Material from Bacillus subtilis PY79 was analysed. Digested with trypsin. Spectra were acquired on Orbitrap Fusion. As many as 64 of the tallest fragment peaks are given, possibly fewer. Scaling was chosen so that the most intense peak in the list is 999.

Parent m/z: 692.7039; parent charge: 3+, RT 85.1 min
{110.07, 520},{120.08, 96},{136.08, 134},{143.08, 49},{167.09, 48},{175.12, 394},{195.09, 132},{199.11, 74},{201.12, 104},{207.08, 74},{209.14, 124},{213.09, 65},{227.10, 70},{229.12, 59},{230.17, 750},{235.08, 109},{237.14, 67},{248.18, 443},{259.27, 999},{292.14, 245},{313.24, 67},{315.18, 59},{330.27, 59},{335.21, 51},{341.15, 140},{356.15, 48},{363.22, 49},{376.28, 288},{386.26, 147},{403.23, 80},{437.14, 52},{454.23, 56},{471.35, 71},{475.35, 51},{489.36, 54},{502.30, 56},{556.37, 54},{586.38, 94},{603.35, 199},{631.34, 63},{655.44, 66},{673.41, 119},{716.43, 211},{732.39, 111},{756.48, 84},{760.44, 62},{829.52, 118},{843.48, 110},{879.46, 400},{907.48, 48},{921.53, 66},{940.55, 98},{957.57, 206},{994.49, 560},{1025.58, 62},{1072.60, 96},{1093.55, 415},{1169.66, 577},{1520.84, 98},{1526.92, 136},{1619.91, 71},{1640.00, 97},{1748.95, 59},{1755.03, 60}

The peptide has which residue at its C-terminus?
R = arginine.

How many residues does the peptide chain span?
Peptide length = 16 residues.

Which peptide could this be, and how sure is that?
  M[Oxidation]SSDLK[TMT6plex]PDQLLTIVDR	90%

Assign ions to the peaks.
230.17	whole tag
1169.66	y10
175.12	y1
716.43	y6
957.57	y8
603.35	y5
341.15	int PDQ
1526.92	y11
673.41	int SDLK[TMT6plex]
829.52	y7
843.48	b6-CH4SO
235.08	b2
940.55	y8-NH3
1640.00	y12
1072.60	y9
586.38	int DLK[TMT6plex]
207.08	a2
921.53	y14++
1755.03	y13
502.30	y4
454.23	int PDQL
437.14	b4
907.48	b6

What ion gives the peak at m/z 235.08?
mz=235.08; ion=b2; description=the first 2 residues (MS), charge 1+